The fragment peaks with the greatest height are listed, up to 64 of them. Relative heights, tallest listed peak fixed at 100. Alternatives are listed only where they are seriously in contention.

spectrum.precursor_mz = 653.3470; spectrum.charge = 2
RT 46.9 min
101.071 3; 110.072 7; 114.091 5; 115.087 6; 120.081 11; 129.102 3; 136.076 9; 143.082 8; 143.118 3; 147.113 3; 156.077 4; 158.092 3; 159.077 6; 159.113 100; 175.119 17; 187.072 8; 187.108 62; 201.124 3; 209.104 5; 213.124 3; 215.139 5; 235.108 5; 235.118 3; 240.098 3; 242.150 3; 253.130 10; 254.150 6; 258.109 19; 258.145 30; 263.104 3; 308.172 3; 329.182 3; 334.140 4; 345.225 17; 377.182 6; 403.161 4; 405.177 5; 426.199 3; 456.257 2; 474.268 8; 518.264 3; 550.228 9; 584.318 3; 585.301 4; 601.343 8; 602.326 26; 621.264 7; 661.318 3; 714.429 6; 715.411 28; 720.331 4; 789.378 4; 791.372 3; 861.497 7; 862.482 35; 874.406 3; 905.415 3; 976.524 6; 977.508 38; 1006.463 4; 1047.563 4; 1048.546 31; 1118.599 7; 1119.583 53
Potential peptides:
1. SVAADFIQQ(deam)GIR (near certain, 98%)
Precursor error: +5.3 ppm | Intensity explained: 76% | Backbone bonds with an ion: 9 of 11 | Protein match: Dehydrogenase/reductase SDR family member 6 (BDH2, Q9BUT1) | Position in protein: 160-171 | Precursor neutral mass: 1304.679 Da | Residues the ladder does not order: S1-V2, G10-I11
Fragment matches:
imm. Q	101.071
int(AA-CO)	115.087
imm. F	120.081
int(AA)	143.082
y1-NH3	158.092
int(AD-CO)	159.077
a2	159.113
y1	175.119
int(AD)	187.072
b2	187.108
int(DF-CO)	235.108
int(IQ)	242.150
int(QQ(deam))	258.109
b3	258.145
int(DF)	263.104
b4	329.182
int(ADF)	334.140
y3	345.225
int(AADF)	405.177
b5-H2O	426.199
y4-H2O	456.257
y4	474.268
int(FIQQ(deam))	518.264
y5-NH3	585.301
y5	602.326
y6	715.411
y7	862.482
y8	977.508
y9	1048.546
y10	1119.583

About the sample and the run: Material from Homo sapiens was analysed. The sample: clinical group: histologically normal; time: adult; material: kidney; extract: basic reversed-phase peptide fractionation; method: basic reversed-phase fractionation, LTQ Orbitrap Velos; fraction: 21. enzyme=trypsin. Fragmentation type: HCD.